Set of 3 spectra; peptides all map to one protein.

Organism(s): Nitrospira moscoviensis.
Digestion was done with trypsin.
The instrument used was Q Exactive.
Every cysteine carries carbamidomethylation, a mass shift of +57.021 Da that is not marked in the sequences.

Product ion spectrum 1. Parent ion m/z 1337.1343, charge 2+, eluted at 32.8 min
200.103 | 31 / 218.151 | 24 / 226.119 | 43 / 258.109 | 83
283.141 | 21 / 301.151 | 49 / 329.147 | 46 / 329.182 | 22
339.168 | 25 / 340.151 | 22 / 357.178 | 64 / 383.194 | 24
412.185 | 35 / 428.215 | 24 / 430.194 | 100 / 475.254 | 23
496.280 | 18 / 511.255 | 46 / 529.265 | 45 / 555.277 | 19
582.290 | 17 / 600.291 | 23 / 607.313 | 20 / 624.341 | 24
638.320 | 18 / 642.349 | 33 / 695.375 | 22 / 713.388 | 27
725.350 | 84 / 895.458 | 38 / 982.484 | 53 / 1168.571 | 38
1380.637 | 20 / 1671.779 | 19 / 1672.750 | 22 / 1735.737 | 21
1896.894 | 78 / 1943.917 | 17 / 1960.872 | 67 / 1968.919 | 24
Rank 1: TAQEVLAPQGYAM[Oxidation]EWSGISYQEAK, probability 0.99
Identified fragments: 218.151 = y_2 +AK | 475.254 = y_4 +QE | 638.320 = y_5 +Y | 725.350 = y_6 +S | 895.458 = y_8 +GI | 982.484 = y_9 +S | 1168.571 = y_10 +W | 1960.872 = y_17 | 301.151 = b_3 +TAQ | 430.194 = b_4 +E | 529.265 = b_5 +V | 642.349 = b_6 +L | 713.388 = b_7 +A | 329.182 = y_3-18 | 1671.779 = y_15-64 | 1896.894 = y_17-64 | 283.141 = b_3-18 | 412.185 = b_4-18 | 511.255 = b_5-18 | 624.341 = b_6-18 | 695.375 = b_7-18 | 200.103 = internal AQ | 226.119 = internal PQ | 258.109 = internal QE | 329.147 = internal AQE | 339.168 = internal QEV-18 | 357.178 = internal QEV | 428.215 = internal AQEV

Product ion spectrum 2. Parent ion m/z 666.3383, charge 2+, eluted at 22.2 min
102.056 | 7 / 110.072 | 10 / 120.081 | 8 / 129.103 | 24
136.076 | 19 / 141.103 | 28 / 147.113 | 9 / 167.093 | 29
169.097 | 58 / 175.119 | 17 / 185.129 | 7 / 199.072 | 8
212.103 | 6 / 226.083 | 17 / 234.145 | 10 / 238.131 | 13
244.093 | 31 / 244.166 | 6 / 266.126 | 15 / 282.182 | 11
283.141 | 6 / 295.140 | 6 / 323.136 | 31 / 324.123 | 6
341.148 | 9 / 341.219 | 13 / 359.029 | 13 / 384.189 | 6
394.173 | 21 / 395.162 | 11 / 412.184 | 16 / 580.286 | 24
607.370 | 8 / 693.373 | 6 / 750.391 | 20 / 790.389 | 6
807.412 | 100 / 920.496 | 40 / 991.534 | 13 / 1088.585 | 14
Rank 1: ENPAIGGIGSNFR, probability 0.99
Identified fragments: 175.119 = y_1 +R | 580.286 = y_5 | 693.373 = y_6 +I | 750.391 = y_7 +G | 807.412 = y_8 +G | 920.496 = y_9 +I | 991.534 = y_10 +A | 1088.585 = y_11 +P | 244.093 = b_2 +EN | 341.148 = b_3 +P | 412.184 = b_4 +A | 790.389 = y_8-17 | 226.083 = b_2-18 | 323.136 = b_3-18 | 324.123 = b_3-17 | 394.173 = b_4-18 | 102.056 = a_1 | 384.189 = a_4 | 141.103 = internal PA-28 | 169.097 = internal PA | 185.129 = internal AI | 212.103 = internal NP | 282.182 = internal PAI | 283.141 = internal NPA | 341.219 = internal IGGI | 120.081 = F immonium

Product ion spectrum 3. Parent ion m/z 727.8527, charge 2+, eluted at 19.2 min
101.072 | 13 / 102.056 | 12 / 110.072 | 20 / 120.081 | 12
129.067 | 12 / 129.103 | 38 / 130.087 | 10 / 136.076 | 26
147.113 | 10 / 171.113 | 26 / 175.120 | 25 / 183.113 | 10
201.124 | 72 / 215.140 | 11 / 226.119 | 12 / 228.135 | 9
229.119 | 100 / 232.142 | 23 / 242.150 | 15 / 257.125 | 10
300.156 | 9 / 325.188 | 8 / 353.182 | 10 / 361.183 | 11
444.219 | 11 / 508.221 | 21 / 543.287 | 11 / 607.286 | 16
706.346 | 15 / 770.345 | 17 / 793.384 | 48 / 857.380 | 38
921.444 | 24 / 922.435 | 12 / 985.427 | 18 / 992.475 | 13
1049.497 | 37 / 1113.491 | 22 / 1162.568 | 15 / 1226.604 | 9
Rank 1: VELGAQSYVM[Oxidation]EGR, probability 0.99
Identified fragments: 175.120 = y_1 +R | 232.142 = y_2 +G | 361.183 = y_3 +E | 508.221 = y_4 +M[Oxidation] | 607.286 = y_5 +V | 770.345 = y_6 +Y | 857.380 = y_7 +S | 985.427 = y_8 +Q | 1113.491 = y_10 +GA | 1226.604 = y_11 +L | 229.119 = b_2 +VE | 444.219 = y_4-64 | 543.287 = y_5-64 | 793.384 = y_7-64 | 921.444 = y_8-64 | 992.475 = y_9-64 | 1049.497 = y_10-64 | 201.124 = a_2 | 129.067 = internal GA | 171.113 = internal LG | 242.150 = internal LGA | 257.125 = internal GAQ | 300.156 = internal ELG | 101.072 = Q immonium | 102.056 = E immonium | 136.076 = Y immonium

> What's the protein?
Multidrug efflux system protein (NITMOv2_0025, A0A0K2G6J6).

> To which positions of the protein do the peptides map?
VELGAQSYVMEGR (270-282), ENPAIGGIGSNFR (705-717), TAQEVLAPQGYAMEWSGISYQEAK (864-887).

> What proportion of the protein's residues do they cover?
Covered: 50 of 1084 residues = 5%.